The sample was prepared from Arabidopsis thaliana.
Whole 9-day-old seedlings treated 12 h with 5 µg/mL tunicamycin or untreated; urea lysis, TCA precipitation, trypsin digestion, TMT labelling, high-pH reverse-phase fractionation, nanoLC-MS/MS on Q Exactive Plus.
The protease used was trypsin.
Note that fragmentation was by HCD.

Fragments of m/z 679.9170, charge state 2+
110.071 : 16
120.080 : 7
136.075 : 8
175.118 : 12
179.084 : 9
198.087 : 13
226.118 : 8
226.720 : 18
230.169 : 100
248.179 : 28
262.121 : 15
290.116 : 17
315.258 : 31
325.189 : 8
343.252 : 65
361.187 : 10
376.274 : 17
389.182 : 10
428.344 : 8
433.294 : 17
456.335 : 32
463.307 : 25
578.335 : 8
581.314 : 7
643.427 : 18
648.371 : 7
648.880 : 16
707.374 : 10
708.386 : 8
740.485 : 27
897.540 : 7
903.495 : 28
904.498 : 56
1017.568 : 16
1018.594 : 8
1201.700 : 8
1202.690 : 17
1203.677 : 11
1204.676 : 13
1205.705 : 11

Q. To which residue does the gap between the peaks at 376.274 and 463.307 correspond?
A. Peak-to-peak difference 87.033; matches serine (S), residue mass 87.032.

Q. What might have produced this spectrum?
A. [TMT6plex]-IIPVEDSK[TMT6plex] (confidence 0.99)

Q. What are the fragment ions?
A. y1 at 376.27 | y2 at 463.31 | y3 at 578.34 | y4 at 707.37 | y6 at 903.50 | b1 at 343.25 | b2 at 456.34 | a1 at 315.26 | a2 at 428.34 | tag ion at 230.17 | y4 13C at 708.39

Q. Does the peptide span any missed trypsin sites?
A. There are none.

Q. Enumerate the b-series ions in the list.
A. b1 and b2.

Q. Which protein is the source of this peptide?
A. 4-hydroxy-3-methylbut-2-enyl diphosphate reductase, chloroplastic (ISPH, Q94B35), residues 167 to 174; number of other genes with the same peptide: 2.